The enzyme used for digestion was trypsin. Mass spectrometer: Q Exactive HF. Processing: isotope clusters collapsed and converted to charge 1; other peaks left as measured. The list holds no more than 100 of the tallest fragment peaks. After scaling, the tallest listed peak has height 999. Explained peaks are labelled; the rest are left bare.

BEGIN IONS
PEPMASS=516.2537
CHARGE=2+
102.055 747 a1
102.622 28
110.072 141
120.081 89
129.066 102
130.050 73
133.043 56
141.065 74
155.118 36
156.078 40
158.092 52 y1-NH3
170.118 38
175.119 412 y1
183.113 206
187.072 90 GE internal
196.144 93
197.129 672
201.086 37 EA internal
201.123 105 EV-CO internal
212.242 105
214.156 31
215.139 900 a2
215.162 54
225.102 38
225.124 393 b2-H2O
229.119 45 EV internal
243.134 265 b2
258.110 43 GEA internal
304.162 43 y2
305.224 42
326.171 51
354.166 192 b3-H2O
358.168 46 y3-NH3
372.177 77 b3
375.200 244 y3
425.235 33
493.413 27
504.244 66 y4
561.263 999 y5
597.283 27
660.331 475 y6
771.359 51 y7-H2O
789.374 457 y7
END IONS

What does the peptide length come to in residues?
Number of residues: 9.

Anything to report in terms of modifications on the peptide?
Nope.

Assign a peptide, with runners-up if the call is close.
- ELEVGEAER - 99%

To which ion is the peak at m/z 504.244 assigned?
Identity of m/z 504.244: y4 - the last 4 residues (EAER), charge 1+.

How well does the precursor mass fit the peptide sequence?
The error is -0.2 ppm relative to the theoretical m/z of 516.2538.

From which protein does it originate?
Membrane protein involved in colicin uptake (H16_A1430, Q0KBQ6), residues 123 to 131.